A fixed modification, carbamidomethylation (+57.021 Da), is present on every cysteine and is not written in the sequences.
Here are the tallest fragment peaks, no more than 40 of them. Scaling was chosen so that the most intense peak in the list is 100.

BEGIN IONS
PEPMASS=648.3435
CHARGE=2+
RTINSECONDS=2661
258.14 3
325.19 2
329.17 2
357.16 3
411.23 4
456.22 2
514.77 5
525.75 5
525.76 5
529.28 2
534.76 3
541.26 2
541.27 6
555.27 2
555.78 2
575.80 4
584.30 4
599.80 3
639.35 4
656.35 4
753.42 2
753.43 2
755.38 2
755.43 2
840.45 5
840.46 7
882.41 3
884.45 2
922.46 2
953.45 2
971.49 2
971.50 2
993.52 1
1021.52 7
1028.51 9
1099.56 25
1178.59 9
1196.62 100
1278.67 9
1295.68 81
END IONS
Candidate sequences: unassigned
Observed mass: 1294.672 Da

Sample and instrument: Proteins were subjected to digestion with trypsin. Instrument | timsTOF HT.